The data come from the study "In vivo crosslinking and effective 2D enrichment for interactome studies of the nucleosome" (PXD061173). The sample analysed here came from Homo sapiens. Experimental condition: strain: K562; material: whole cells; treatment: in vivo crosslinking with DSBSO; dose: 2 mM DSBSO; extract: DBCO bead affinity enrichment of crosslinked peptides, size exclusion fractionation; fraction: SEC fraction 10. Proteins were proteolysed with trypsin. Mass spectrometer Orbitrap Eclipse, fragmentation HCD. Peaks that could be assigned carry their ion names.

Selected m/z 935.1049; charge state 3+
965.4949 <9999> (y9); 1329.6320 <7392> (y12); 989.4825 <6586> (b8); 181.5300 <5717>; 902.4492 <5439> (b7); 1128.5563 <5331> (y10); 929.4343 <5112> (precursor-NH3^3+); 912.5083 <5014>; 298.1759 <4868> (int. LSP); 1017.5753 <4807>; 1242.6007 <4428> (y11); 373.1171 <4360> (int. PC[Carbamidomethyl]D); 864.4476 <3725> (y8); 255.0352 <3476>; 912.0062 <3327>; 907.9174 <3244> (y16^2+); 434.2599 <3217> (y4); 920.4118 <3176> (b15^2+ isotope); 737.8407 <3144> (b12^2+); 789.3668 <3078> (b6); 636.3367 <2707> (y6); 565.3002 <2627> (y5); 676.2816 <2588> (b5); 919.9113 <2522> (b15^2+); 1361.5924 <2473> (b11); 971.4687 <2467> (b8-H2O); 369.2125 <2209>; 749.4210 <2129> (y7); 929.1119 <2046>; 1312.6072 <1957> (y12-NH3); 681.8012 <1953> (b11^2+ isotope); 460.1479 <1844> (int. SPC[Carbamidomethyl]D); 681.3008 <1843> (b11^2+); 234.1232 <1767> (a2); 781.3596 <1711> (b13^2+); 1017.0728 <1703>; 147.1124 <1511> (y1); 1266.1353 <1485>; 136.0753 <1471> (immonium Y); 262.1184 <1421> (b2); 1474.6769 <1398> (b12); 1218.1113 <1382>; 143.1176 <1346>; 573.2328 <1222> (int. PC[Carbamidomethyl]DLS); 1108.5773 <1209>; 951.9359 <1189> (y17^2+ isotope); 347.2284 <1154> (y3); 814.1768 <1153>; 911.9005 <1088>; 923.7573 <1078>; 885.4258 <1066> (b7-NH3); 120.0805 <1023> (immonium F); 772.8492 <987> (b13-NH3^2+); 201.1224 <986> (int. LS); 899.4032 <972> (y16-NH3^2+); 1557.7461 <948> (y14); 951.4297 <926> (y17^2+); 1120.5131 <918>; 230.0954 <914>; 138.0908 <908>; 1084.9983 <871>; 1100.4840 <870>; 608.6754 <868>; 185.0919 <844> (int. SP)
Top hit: NFNYHILSPC[Carbamidomethyl]DLSNYTDLAMSTVK, probability 0.99
Modified residues: carbamidomethylation on C10
Elemental formula: C123H187N31O40S2
Calculated monoisotopic mass: 2802.2993 Da
Error: -2.3 ppm
Cleavages seen: 18 of 23
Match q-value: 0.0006
Organism: Homo sapiens
Measured neutral mass: 2802.293 Da